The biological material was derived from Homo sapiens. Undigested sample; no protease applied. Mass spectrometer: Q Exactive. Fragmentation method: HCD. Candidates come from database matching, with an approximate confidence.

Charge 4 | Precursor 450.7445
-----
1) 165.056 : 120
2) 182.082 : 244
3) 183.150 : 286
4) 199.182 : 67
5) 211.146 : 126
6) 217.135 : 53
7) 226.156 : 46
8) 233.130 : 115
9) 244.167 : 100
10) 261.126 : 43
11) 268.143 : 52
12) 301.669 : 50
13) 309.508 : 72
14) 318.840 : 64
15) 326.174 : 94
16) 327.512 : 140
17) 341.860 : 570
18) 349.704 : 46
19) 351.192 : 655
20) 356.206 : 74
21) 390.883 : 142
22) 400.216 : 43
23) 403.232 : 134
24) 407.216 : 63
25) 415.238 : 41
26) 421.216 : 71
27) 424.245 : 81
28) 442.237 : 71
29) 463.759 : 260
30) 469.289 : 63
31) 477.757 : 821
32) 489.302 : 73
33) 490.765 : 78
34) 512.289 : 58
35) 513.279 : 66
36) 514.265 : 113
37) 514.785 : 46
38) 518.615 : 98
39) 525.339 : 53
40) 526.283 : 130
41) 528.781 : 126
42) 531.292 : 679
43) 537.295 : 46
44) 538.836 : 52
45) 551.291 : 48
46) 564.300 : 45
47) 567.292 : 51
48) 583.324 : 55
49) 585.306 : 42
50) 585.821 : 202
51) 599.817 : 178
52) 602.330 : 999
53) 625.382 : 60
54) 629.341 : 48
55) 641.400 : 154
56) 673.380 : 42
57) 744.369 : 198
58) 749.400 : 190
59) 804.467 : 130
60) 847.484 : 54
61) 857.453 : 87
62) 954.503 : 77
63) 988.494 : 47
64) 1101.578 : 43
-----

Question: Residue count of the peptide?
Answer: 16 residues.

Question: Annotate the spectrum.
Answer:
  403.232 y3
  531.292 y4
  602.330 y5
  301.669 y5²⁺
  749.400 y6
  211.146 b2
  326.174 b3
  442.237 b8²⁺
  954.503 b9
  477.757 b9²⁺
  318.840 b9³⁺
  526.283 b10²⁺
  351.192 b10³⁺
  599.817 b11²⁺
  400.216 b11³⁺
  518.615 b14³⁺
  513.279 y4-H2O
  514.265 y4-NH3
  585.306 y5-NH3
  183.150 a2
  356.206 int AQR
  469.289 int AQRI

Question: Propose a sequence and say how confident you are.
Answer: PLDSKRGEAPFAQRID [very high, 99%]

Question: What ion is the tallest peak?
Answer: Identity of m/z 602.330: y5 - the last 5 residues (AQRID), charge 1+.

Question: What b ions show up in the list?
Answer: b2, b3, b8, b9, b10, b11 and b14.